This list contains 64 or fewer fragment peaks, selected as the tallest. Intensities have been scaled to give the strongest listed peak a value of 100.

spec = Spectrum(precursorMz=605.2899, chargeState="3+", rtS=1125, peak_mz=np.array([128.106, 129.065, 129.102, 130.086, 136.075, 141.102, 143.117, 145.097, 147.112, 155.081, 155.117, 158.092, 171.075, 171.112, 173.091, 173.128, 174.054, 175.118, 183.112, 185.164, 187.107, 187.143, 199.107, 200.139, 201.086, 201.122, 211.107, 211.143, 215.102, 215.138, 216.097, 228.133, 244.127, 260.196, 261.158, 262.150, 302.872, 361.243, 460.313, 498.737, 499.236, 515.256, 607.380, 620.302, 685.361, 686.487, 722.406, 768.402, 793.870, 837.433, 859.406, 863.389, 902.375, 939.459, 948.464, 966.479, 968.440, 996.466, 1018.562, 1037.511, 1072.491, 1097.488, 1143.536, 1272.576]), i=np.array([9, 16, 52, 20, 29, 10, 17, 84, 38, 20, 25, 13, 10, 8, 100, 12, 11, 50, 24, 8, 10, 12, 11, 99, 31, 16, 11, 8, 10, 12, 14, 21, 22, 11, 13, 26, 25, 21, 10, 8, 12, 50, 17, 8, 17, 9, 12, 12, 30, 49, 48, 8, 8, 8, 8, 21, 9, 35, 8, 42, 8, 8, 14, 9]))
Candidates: {"NIGASVEFHC(pam)AVPNER": "75%", "anything else": "25%"}
Peak labels: [(158.09, "y1-NH3"), (175.12, "y1"), (200.14, "a2"), (211.11, "b2-NH3"), (216.10, "internal-GAS"), (228.13, "b2"), (498.74, "y8²⁺"), (515.26, "y4"), (685.36, "y6"), (793.87, "y14²⁺"), (859.41, "y7"), (996.47, "y8"), (1143.54, "y9"), (1272.58, "y10")]

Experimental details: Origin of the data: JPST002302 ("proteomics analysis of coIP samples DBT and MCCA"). Organism of origin: Mus musculus. The protease used was trypsin. These are HCD spectra acquired on Q Exactive.